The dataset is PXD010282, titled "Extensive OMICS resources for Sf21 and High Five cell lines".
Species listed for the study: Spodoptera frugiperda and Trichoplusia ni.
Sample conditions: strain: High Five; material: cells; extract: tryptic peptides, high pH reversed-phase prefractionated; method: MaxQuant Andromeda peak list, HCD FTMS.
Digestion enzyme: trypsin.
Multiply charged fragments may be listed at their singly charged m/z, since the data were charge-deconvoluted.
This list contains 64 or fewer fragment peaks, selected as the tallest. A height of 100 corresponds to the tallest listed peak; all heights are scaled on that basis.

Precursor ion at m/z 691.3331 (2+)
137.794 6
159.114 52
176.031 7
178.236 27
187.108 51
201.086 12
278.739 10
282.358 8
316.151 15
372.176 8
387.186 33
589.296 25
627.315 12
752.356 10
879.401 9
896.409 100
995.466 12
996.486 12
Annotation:
mz,ion
589.296,y5+
752.356,y6+ +Y
896.409,y8+ +GS
995.466,y9+ +V
187.108,b2+ +SV
316.151,b3+ +E
387.186,b4+ +A
159.114,a2+
201.086,int. EA
Best match: SVEAVGSYAENQK
Conf.: confident
Elemental formula: C58H92N16O23
Calculated mass: 1380.6521 Da
Mass error: -0.3 ppm
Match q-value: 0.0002
Precursor neutral mass: 1380.652 Da
Order not fixed by the main ion series: S1-V2, G6-S7, A9-K13